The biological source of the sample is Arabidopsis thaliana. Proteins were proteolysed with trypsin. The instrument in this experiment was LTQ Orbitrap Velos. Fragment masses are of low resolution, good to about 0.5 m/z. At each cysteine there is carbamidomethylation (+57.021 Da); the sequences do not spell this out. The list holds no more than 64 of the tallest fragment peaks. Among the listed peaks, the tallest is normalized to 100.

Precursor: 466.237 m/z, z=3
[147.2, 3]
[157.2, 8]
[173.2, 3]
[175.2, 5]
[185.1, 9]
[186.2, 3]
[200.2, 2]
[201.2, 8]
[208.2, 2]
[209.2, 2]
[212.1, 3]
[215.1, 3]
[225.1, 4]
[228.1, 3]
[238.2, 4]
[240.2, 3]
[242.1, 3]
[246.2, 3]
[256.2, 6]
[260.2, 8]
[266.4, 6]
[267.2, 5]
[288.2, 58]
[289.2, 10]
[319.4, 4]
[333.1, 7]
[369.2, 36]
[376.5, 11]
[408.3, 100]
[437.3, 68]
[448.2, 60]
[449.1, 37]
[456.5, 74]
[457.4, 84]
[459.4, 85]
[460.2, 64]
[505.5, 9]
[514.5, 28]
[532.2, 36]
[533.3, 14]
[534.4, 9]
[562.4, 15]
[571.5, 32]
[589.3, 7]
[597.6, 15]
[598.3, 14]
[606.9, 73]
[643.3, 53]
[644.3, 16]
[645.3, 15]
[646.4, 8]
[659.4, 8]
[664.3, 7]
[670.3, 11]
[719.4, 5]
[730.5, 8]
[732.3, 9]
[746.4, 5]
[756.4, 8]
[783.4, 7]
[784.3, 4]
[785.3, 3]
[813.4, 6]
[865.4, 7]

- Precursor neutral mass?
  Subtract 1.00728 from the m/z and multiply the result by 3: 1395.689 Da.

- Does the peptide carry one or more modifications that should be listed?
  Modifications to report: none.

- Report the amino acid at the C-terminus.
  Arginine (R).

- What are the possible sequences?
  SPANASHSLYPPR, 0.99

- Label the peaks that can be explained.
  175.2 (y(1)), 185.1 (b(2)), 228.1 (a(3)), 333.1 (b(7)^2+), 369.2 (y(3)), 376.5 (b(8)^2+), 437.3 (y(12)^3+), 514.5 (y(9)^2+), 532.2 (y(4)), 533.3 (y(4) M+1), 562.4 (y(10)-H2O^2+), 571.5 (y(10)^2+), 598.3 (y(11)-NH3^2+ or y(11)-H2O^2+), 606.9 (y(11)^2+), 732.3 (y(6)), 865.4 (b(9))

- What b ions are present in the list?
  b2, b7, b8 and b9.